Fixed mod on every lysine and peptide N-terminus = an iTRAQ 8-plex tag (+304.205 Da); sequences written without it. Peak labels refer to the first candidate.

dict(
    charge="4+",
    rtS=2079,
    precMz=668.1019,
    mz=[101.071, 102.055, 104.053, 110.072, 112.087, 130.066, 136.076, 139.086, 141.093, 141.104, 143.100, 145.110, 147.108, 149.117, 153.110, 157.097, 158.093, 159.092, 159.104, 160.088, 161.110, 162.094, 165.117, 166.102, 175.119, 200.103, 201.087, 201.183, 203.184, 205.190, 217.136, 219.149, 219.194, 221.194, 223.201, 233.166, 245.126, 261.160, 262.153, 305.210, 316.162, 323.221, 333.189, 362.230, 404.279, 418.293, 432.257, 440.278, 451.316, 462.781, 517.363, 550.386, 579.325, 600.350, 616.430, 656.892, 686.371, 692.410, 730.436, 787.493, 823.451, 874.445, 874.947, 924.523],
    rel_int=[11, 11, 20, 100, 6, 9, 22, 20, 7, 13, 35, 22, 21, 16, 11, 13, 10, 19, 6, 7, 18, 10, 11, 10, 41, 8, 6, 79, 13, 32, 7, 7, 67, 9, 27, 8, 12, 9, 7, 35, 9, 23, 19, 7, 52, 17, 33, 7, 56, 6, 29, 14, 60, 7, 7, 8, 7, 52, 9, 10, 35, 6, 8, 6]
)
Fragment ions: imm(M) 104.05, imm(H) 110.07, imm(R-NH3) 112.09, imm(Y) 136.08, int VG 157.10, y1-NH3 158.09, y1 175.12, int LF-CO 233.17, y2-NH3 245.13, int LF 261.16, y2 262.15, whole tag 305.21, y3-NH3 316.16, y3 333.19, b1 404.28, y4 432.26, b6 2+ 462.78, b2 517.36, y5 579.33, b3 616.43, b9 2+ 686.37, y6 692.41, b5 787.49, y7 823.45, b12 2+ 874.45, b12 2+ iso1 874.95
Sequence: VIVGNHFYHFDNVMLFVASR
Estimated probability: 0.99
Next best: none in contention
PTMs: only the fixed ones; Precursor error: -4.0 ppm; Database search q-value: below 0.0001; Source protein: Hemopexin (A0A3Q1EJR0); Species: Acanthochromis polyacanthus; Stretches of unproven order: G4-N5, F7-H9, F10-N12

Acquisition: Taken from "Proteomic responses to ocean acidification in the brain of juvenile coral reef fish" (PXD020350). The sample was sourced from Acanthochromis polyacanthus. The sample: material: whole brain; time: juvenile, 5 weeks old; extract: protein, tryptic peptides, SCX fractionated; mixed channels: control and elevated CO2 (short-term, long-term, inter-generational) for sensitive and tolerant parental phenotypes. For digestion, trypsin was used. The instrument was Q Exactive HF.